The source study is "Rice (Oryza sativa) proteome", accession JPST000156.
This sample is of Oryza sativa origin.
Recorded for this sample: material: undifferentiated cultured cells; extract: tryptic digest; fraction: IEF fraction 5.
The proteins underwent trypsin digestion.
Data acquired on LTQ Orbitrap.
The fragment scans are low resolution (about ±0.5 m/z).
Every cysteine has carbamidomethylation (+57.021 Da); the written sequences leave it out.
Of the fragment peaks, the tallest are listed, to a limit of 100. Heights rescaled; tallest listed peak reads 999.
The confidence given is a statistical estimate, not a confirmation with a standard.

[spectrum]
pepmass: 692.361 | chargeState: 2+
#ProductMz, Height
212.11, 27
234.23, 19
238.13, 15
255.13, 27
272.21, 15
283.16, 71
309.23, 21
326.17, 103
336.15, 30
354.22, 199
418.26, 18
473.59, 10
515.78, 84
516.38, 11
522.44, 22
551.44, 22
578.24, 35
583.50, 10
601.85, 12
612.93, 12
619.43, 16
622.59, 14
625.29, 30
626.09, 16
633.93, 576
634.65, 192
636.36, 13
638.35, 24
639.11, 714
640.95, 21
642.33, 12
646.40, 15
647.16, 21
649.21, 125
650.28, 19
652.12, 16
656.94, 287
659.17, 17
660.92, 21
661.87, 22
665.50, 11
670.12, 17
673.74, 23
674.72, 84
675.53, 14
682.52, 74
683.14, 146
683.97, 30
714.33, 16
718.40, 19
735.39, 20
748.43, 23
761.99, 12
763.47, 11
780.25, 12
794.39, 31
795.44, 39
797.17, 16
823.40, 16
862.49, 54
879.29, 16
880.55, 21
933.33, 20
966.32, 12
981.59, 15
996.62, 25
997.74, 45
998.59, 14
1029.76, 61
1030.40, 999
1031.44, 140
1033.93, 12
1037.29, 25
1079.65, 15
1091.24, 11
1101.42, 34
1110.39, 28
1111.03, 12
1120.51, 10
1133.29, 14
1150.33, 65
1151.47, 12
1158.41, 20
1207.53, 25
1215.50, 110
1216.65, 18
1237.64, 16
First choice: APGGAPANVACAISK
Assignment confidence: 99%
Modified residues: only the fixed ones | Formula: C58H98N18O19S | Calculated monoisotopic mass: 1382.6976 Da | Matched intensity: 49% | Bonds covered: 10 of 14 | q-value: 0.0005 | From protein: Fructokinase-2 (FRK2, Q0J8G4) | Residues: 47-61 | Species: Oryza sativa | Order taken from the database: P6-A7, C11-A12, S14-K15
Interpreted peaks:
m/z 255.13: a4
m/z 283.16: b4
m/z 326.17: a5
m/z 336.15: b5-18
m/z 354.22: b5
m/z 515.78: y10^2
m/z 551.44: y11^2
m/z 578.24: y5
m/z 649.21: y6
m/z 650.28: y6+i
m/z 656.94: y14^2
m/z 683.14: parent-18^2
m/z 735.39: b9
m/z 748.43: y7
m/z 862.49: y8
m/z 1030.40: y10
m/z 1031.44: y10+i
m/z 1037.29: b12
m/z 1101.42: y11
m/z 1150.33: b13
m/z 1151.47: b13+i
m/z 1215.50: y13
m/z 1216.65: y13+i